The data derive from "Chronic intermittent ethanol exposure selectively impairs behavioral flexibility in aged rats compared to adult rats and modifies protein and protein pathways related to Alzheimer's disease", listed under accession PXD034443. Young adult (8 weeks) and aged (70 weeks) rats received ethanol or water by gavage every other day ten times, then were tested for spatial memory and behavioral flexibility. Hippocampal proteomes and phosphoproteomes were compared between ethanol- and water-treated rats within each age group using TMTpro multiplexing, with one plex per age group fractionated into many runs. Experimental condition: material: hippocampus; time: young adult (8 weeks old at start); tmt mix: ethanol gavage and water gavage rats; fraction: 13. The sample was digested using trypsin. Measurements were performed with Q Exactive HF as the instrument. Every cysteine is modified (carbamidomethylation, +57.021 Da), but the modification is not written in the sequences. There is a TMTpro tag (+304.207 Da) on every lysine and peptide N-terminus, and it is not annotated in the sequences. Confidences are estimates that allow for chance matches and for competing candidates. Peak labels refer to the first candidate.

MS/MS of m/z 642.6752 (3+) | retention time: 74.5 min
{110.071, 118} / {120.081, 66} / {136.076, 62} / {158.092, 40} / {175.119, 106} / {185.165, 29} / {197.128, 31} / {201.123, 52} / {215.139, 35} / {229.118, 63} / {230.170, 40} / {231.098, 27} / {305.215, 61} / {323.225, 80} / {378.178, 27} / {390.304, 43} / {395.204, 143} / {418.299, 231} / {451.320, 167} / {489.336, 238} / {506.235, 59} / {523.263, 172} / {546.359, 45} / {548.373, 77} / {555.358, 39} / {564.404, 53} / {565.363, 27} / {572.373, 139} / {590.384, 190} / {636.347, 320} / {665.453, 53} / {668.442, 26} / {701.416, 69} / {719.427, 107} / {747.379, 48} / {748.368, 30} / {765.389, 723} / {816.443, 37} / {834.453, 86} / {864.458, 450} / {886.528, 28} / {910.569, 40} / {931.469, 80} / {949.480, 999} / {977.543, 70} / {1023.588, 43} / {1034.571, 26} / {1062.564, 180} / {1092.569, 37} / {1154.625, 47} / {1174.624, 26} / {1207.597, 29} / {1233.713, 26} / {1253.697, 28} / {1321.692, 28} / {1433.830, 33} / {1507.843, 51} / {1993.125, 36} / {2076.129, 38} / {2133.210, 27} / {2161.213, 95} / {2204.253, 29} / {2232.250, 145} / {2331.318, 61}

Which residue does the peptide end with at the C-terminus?
Arginine (R)

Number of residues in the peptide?
A total of 14 residues.

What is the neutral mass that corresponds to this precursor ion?
1925.004 Da, found by subtracting 1.00728 from the m/z and multiplying the difference by 3.

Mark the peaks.
175.119 y1 +R | 395.204 y3 +GY | 523.263 y4 +Q | 636.347 y5 +I | 765.389 y6 +E | 864.458 y7 +V | 977.543 y8 +L | 1092.569 y9 +D | 1207.597 y10 +D | 418.299 b1 +I | 489.336 b2 +A | 590.384 b3 +T | 719.427 b4 +E | 834.453 b5 +D | 949.480 b6 +D | 1062.564 b7 +L | 158.092 y1-NH3 | 378.178 y3-NH3 | 506.235 y4-NH3 | 747.379 y6-H2O | 748.368 y6-NH3 | 572.373 b3-H2O | 701.416 b4-H2O | 816.443 b5-H2O | 931.469 b6-H2O | 390.304 a1 | 1034.571 a7 | 201.123 DL-CO internal | 229.118 DL internal | 231.098 TE internal | 136.076 immonium Y | 305.215 cleaved tag

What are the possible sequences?
IATEDDLVEIQGYR
Chance of being right: 0.99

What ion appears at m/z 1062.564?
m/z 1062.564 is due to b7, that is, the first 7 residues (IATEDDL), charge 1+.

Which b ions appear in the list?
b1, b2, b3, b4, b5, b6 and b7.

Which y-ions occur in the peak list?
y1, y3, y4, y5, y6, y7, y8, y9 and y10.